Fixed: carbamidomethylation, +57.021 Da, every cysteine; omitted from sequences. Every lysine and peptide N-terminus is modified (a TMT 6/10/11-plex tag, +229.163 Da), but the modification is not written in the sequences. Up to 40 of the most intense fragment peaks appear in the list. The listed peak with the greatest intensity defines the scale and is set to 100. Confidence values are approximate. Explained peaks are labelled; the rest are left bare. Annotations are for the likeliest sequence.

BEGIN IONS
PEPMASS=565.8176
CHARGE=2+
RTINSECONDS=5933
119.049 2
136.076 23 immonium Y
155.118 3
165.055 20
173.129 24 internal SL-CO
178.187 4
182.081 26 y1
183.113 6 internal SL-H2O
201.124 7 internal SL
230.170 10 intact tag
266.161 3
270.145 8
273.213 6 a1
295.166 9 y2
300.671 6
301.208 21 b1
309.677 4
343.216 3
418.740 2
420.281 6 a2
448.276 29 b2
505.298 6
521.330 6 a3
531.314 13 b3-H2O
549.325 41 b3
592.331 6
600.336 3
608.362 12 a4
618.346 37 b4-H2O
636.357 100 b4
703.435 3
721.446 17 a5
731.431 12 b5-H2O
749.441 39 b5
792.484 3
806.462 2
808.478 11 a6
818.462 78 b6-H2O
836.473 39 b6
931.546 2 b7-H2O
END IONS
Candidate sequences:
  AFTSLSLY (confidence 0.99)
Molecular formula: C51[13C]4H84N9[15N]O15
Calculated monoisotopic mass: 1129.6222 Da
Matched intensity: 88%
Backbone bonds with an ion: 7 of 7
Protein's organism: Homo sapiens
Precursor neutral mass: 1129.621 Da
Peptide ends: one end was not made by the enzyme

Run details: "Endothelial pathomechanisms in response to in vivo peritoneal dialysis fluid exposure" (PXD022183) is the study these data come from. Source species: Homo sapiens. Digestion enzyme: trypsin. Tandem mass spectra were obtained on Q Exactive by means of HCD fragmentation.